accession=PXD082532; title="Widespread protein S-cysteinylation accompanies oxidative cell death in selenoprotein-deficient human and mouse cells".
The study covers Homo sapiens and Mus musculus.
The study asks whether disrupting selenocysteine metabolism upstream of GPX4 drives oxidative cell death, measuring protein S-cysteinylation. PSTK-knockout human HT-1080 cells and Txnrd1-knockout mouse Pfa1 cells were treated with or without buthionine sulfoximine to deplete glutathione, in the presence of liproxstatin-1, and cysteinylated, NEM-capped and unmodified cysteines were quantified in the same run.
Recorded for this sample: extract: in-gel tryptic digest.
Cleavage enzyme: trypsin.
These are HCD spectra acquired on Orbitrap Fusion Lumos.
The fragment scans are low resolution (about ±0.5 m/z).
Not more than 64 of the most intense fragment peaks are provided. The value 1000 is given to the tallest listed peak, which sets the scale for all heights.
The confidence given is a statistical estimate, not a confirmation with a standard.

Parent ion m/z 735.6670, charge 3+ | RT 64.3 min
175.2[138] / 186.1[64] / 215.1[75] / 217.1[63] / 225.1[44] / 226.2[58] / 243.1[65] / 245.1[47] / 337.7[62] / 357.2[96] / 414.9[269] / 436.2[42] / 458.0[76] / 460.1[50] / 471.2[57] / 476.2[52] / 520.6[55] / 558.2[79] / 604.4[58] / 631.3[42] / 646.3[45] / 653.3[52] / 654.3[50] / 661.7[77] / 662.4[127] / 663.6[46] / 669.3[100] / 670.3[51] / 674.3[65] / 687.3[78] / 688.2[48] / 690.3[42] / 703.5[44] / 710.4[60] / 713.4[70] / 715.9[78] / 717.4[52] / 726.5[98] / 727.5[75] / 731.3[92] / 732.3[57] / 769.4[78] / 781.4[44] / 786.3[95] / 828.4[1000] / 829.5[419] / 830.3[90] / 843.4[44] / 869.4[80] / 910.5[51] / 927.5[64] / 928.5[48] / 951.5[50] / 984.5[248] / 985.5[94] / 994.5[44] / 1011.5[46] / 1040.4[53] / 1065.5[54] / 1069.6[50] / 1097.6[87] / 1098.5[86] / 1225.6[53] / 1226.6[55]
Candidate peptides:
#1 [Acetyl]-AENNSEVGASGYGVPGPTWDR	80%
#2 something else	20%
Neutral mass: 2203.979 Da
Peak annotations: y1+ = 175.2, y3+ = 476.2, y5+ = 674.3, y5++ = 337.7, y6+ = 731.3, y7+ = 828.4, y7++ = 414.9, y8+ = 927.5, y9+ = 984.5, y12++ = 646.3, y14++ = 710.4, b2+ = 243.1, b3+ = 357.2, b4+ = 471.2, b5+ = 558.2, b6+ = 687.3, b7+ = 786.3, b8+ = 843.4, y6-H2O+ = 713.4, y8-NH3+ = 910.5, b2-H2O+ = 225.1, b6-H2O+ = 669.3, b7-NH3+ = 769.4, b11-H2O+ = 1040.4, a2+ = 215.1, y7+ 13C = 829.5, y8+ 13C = 928.5, y9+ 13C = 985.5